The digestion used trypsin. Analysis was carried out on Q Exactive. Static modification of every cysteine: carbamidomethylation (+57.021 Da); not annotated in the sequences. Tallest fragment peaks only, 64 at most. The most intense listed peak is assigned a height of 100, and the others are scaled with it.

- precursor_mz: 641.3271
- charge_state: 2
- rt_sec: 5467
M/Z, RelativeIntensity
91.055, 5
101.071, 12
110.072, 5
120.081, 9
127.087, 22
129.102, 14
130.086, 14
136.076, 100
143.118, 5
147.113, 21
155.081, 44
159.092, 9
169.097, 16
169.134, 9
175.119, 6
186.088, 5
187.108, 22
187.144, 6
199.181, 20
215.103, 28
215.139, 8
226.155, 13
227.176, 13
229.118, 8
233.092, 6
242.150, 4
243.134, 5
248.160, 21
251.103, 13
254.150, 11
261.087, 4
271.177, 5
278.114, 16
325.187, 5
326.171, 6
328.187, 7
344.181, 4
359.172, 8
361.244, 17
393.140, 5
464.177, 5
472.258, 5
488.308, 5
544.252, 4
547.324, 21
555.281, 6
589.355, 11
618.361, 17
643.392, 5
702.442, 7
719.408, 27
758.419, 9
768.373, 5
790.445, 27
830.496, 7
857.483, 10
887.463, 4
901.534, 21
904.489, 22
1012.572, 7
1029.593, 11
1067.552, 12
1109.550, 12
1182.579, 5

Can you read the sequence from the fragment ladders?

The precursor, m/z 641.3271 with charge state 2+, has neutral mass 1280.640 Da.

Stepping through the y ions from the C-terminus, beginning from water plus a proton (19.018):
y1 147.113: +128.095 = K
y2 248.160: +101.047 = T
y3 361.244: +113.084 = L/I
y4 547.324: +186.080 = W
y5 618.361: +71.037 = A
y6 719.408: +101.047 = T
y7 790.445: +71.037 = A
y8 904.489: +114.044 = N
y9 1067.552: +163.063 = Y
y10 1182.579: +115.027 = D
Whole peptide (MH+) minus the last y ion: 99.07 = V

So the match is VDYNATAWLTK, and its mass works out to 1280.640 Da. These steps cannot tell L from I.

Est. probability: 0.99
Assignments: y1 (147.113); y2 (248.160); y3 (361.244); y4 (547.324); y5 (618.361); y6 (719.408); y7 (790.445); y8 (904.489); y9 (1067.552); y10 (1182.579); b2 (215.103); y1-H2O (129.102); y1-NH3 (130.086); y8-NH3 (887.463); a2 (187.108); internal NA (186.088); internal LT-CO (187.144); internal LT (215.139); internal YN (278.114); internal TAW (359.172); internal DYN (393.140); internal DYNA (464.177); internal TAWL (472.258); Y immonium (136.076); W immonium (159.092)